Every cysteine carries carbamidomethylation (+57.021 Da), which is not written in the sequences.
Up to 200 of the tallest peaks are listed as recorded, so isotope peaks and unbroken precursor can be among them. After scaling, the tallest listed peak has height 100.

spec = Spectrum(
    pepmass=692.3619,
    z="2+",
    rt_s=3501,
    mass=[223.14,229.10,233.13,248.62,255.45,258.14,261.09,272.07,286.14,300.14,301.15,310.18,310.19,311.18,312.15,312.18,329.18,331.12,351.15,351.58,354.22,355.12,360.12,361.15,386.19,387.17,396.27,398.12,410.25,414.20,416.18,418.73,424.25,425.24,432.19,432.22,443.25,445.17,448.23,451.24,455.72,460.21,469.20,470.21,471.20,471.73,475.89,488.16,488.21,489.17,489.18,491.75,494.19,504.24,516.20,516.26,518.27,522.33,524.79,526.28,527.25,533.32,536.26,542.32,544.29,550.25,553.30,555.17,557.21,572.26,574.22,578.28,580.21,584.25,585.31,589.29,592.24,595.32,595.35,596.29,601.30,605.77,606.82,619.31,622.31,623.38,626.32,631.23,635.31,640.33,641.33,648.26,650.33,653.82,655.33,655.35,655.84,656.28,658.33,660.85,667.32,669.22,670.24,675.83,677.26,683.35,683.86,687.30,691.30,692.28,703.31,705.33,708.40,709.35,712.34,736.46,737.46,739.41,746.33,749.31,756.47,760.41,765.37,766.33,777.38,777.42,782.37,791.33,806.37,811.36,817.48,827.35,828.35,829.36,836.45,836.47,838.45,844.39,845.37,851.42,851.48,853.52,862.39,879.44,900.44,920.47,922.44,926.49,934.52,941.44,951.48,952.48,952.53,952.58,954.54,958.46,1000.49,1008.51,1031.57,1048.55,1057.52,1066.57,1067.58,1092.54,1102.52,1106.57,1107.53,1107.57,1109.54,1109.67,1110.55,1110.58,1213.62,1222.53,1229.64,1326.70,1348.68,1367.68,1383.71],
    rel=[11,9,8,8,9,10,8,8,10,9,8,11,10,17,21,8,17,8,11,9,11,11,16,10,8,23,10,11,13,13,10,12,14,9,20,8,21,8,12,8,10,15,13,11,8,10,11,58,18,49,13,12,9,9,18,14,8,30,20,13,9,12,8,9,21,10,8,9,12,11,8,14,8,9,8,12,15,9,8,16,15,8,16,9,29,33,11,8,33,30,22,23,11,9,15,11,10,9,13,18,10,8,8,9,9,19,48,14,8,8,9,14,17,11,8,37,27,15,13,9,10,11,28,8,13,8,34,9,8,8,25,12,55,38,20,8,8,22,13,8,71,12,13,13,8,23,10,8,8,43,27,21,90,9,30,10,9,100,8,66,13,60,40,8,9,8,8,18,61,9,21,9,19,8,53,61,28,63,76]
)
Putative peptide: GPYNTDITLVYK (confidence 99%)
PTMs: none
Mass error: +0.8 ppm
Matched intensity: 25%
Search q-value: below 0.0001
Source protein: Complement C1q-like protein 2 (LOC106609709, A0A1S3SII9)
Neutral mass: 1382.709 Da
Assigned peaks: 310.18 y2 | 522.33 y4 | 623.38 y5 | 736.46 y6 | 851.48 y7 | 952.53 y8 | 1066.57 y9 | 1229.64 y10 | 1326.70 y11 | 432.19 b4 | 648.26 b6 | 862.39 b8 | 934.52 y8-H2O | 524.79 y9-H2O²⁺ | 655.33 y11-NH3²⁺ | 516.20 b5-NH3 | 631.23 b6-NH3 | 845.37 b8-NH3 | 1057.52 b10-NH3 | 683.35 precursor-H2O²⁺ | 1383.71 precursor | 443.25 int DITL | 494.19 int YNTD | 737.46 y6 isotope | 1067.58 y9 isotope

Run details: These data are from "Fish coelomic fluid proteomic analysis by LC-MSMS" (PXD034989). Peptides were produced with trypsin as the protease. Instrument for these spectra: timsTOF Pro.